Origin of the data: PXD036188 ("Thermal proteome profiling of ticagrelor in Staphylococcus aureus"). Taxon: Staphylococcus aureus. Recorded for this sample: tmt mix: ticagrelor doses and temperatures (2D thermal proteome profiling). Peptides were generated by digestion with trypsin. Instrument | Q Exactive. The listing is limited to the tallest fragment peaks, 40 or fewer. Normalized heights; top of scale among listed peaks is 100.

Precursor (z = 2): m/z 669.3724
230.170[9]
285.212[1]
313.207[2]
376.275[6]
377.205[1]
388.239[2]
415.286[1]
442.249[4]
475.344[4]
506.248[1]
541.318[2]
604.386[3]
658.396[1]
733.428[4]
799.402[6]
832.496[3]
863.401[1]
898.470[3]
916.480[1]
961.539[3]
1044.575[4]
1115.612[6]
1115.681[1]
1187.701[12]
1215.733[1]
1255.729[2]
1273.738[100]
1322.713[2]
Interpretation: [+229.1629]-M[+15.9949]EVEEVK[+229.1629]
Confidence: probable
Precursor error: -0.9 ppm | Bonds covered: 6 of 6 | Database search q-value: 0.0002 | Species: Staphylococcus aureus
Fragment ions: 376.275: y(1) | 475.344: y(2) | 604.386: y(3) | 733.428: y(4) | 832.496: y(5) | 961.539: y(6) | 377.205: b(1) | 506.248: b(2) | 863.401: b(5) | 442.249: b(2)-CH4SO | 541.318: b(3)-CH4SO | 799.402: b(5)-CH4SO | 898.470: b(6)-CH4SO | 230.170: tag ion